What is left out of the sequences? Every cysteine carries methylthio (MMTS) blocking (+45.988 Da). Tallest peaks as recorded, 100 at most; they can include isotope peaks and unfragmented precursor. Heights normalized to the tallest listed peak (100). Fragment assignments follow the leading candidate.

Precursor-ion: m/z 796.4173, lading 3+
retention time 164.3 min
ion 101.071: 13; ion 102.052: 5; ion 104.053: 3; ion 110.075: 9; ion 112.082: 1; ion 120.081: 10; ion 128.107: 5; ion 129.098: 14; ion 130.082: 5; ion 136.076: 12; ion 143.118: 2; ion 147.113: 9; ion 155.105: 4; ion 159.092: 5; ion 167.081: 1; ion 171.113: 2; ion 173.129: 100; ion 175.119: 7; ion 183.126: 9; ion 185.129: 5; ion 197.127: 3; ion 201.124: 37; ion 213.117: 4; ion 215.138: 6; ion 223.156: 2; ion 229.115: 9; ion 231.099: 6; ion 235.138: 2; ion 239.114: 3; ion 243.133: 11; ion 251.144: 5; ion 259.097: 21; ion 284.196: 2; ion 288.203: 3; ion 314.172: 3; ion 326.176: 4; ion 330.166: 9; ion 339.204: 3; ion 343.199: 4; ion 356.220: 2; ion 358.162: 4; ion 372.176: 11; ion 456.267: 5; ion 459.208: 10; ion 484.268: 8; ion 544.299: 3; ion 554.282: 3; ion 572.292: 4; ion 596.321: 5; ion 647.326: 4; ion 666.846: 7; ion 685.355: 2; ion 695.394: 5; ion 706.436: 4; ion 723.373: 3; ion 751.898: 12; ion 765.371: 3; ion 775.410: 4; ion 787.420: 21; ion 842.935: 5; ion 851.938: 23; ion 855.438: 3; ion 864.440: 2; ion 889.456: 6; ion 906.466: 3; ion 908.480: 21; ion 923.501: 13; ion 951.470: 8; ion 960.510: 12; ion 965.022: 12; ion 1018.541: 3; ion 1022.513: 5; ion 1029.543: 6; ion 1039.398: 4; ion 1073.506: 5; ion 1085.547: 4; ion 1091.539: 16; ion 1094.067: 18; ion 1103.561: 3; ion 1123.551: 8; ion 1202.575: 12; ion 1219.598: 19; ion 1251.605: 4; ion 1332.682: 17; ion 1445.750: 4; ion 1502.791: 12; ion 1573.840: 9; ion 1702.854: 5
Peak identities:
147.113 → y1 +K
647.326 → y5
889.456 → y7 +NK
1091.539 → y9 +MA
1219.598 → y10 +Q
1332.682 → y11 +I
666.846 → y11^2
1502.791 → y13 +GL
751.898 → y13^2
787.420 → y14^2 +A
1702.854 → y15 +E
851.938 → y15^2
908.480 → y16^2 +L
965.022 → y17^2 +L
1029.543 → y18^2 +E
1094.067 → y19^2 +E
201.124 → b2 +TV
330.166 → b3 +E
459.208 → b4 +E
572.292 → b5 +L
1202.575 → y10-NH3
842.935 → y15-H2O^2
1085.547 → y19-NH3^2
554.282 → b5-H2O
173.129 → a2
544.299 → a5
143.118 → int. GL-CO
171.113 → int. GL
215.138 → int. EL-CO
243.133 → int. EL
284.196 → int. GLI
314.172 → int. LEA
356.220 → int. ELL
358.162 → int. VEE
372.176 → int. EEL
101.071 → imm(Q)
104.053 → imm(M)
ID: TVEELLEAGLIQMANKEEELK 99%
Theoretical neutral mass: 2386.2301 Da | Error: -0.0 ppm | Matched intensity: 61% | Bonds covered: 13 of 20 | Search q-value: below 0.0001 | Species: Gallus gallus | Observed mass: 2386.230 Da | Stretches of unproven order: T1-V2, G9-L10, M13-A14, N15-K16, E17-L20

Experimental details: The sample under study is from Gallus gallus. Proteins were proteolysed with trypsin. Instrument of acquisition: Q Exactive.